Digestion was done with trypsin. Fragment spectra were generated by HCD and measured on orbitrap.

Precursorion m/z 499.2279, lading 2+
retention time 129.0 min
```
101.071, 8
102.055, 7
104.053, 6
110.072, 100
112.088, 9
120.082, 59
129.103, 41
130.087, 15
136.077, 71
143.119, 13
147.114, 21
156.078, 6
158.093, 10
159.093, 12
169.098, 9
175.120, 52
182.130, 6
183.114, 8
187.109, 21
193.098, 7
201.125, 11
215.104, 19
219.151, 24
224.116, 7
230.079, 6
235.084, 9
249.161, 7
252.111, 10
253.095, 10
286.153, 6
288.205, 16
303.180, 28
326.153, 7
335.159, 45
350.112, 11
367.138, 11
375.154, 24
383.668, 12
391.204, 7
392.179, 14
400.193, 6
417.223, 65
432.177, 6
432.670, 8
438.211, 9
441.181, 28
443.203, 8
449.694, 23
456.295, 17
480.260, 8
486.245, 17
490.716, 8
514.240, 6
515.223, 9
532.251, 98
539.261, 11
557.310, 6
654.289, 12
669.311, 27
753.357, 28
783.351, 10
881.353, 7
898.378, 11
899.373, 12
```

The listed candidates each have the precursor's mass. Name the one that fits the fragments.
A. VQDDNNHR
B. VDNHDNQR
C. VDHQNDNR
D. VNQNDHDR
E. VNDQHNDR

B, VDNHDNQR. b and y ions that find a matching peak: 3 for A, 11 for B, 6 for C, 3 for D and 5 for E.

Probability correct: 99%
Labelled peaks:
110.072 immonium H
532.251 y4
417.223 y3
175.120 y1
335.159 y5²⁺
303.180 y2
441.181 y7-NH3²⁺
669.311 y5
449.694 y7²⁺
187.109 a2
215.104 b2
392.179 y6²⁺
383.668 y6-NH3²⁺
899.373 y7 13C
898.378 y7
367.138 int(DNH)
783.351 y6
252.111 int(NH)
158.093 y1-NH3
253.095 int(HD)
515.223 y4-NH3
112.088 immonium R-NH3
490.716 precursor-NH3²⁺
101.071 immonium Q
881.353 y7-NH3
326.153 y5-H2O²⁺
224.116 int(NH-CO)
230.079 int(DN)
400.193 y3-NH3
286.153 y2-NH3
514.240 y4-H2O